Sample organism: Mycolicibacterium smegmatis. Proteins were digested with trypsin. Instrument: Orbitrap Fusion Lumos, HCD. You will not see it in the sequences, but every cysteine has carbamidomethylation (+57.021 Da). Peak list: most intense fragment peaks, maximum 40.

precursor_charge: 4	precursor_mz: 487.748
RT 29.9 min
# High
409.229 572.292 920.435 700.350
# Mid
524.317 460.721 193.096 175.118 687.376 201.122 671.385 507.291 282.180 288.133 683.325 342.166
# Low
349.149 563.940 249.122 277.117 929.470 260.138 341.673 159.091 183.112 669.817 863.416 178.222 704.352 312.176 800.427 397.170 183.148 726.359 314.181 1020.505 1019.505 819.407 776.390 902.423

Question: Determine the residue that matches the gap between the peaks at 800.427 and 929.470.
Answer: The separation is 129.043, consistent with glutamate (E) at residue mass 129.043.

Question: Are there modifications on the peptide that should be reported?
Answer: Negative.

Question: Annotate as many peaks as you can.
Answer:
175.118 → y1
249.122 → int FE-CO
277.117 → int FE
282.180 → int PIA
312.176 → y2
342.166 → y5-NH3++
349.149 → int GYQ
409.229 → y3
460.721 → y7++
507.291 → b5-NH3
524.317 → b5
572.292 → y4
671.385 → b6
683.325 → y5-NH3
700.350 → y5
800.427 → b7
863.416 → y6
920.435 → y7
929.470 → b8
1019.505 → y8
1020.505 → y8 M+1

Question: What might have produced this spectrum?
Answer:
1. NKPIAFEEVGYQYPHR (99%)

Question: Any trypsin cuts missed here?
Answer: Count: 0.

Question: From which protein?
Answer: Propane 2-monooxygenase, hydroxylase component large subunit (mimA, A0QTU8), residues 388 to 403.